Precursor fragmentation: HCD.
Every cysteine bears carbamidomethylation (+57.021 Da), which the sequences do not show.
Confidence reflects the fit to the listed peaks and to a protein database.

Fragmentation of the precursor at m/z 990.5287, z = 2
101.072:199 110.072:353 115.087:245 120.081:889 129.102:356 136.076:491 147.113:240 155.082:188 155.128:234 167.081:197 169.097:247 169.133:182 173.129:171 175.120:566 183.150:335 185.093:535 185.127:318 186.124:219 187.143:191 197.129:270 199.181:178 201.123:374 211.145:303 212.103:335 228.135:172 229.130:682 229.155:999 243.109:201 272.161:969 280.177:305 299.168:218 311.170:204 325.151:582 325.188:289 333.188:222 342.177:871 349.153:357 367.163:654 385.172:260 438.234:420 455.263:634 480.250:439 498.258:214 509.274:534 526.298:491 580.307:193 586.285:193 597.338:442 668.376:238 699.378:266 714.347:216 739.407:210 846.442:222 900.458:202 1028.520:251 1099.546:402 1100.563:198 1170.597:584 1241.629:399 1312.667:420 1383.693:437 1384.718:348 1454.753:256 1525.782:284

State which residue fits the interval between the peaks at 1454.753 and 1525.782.
For a gap of 71.029, the match is alanine (A), with residue mass 71.037.

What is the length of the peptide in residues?
Number of residues: 20.

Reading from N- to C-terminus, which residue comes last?
That is arginine (R).

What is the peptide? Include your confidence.
[Carbamyl]-AARLAAAAAAAQSVYAFSAR (prob. 98%)

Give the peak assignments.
{"101.072": "Imm-Q", "120.081": "Imm-F", "136.076": "Imm-Y", "175.120": "y1", "229.130": "y2-NH3", "333.188": "y3", "342.177": "internal-AAAQ", "480.250": "y4", "509.274": "b5-NH3", "597.338": "b6", "668.376": "b7", "714.347": "y6", "739.407": "b8", "900.458": "y8", "1028.520": "y9", "1099.546": "y10", "1170.597": "y11", "1241.629": "y12", "1312.667": "y13", "1383.693": "y14", "1454.753": "y15", "1525.782": "y16"}

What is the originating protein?
Glutathione peroxidase 1 (GPX1, P07203), residues 3 to 22.